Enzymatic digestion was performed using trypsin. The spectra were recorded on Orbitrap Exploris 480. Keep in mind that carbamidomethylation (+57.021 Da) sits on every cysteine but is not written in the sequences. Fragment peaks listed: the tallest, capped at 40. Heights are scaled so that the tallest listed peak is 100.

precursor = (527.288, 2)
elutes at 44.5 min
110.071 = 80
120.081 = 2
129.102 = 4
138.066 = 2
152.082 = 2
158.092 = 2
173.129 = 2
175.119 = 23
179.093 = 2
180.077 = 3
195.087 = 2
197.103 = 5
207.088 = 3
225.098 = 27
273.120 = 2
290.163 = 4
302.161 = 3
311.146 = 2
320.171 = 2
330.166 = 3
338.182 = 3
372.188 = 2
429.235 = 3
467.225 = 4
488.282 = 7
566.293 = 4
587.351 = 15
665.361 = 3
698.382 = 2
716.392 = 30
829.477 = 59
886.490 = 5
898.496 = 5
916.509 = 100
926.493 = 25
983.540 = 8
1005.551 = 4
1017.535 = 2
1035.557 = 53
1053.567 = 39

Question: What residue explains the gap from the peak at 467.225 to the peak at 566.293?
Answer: For a gap of 99.068, the match is valine (V), with residue mass 99.068.

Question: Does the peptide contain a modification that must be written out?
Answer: Negative.

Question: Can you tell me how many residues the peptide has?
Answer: A total of 9 residues.

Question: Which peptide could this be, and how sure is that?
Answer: HSIEVVVDR
Match probability: 99%

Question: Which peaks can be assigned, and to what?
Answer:
m/z 175.119: y(1)
m/z 488.282: y(4)
m/z 587.351: y(5)
m/z 716.392: y(6)
m/z 829.477: y(7)
m/z 916.509: y(8)
m/z 225.098: b(2)
m/z 338.182: b(3)
m/z 467.225: b(4)
m/z 566.293: b(5)
m/z 665.361: b(6)
m/z 158.092: y(1)-17
m/z 273.120: y(2)-17
m/z 372.188: y(3)-17
m/z 698.382: y(6)-18
m/z 898.496: y(8)-18
m/z 207.088: b(2)-18
m/z 320.171: b(3)-18
m/z 197.103: a(2)
m/z 1053.567: prec
m/z 330.166: SIE internal
m/z 429.235: SIEV internal
m/z 110.071: imm H

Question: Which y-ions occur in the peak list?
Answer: y1, y4, y5, y6, y7 and y8.

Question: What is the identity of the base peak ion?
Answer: What appears at m/z 916.509 is y(8), namely the last 8 residues (SIEVVVDR), charge 1+.

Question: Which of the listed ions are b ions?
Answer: b2, b3, b4, b5 and b6.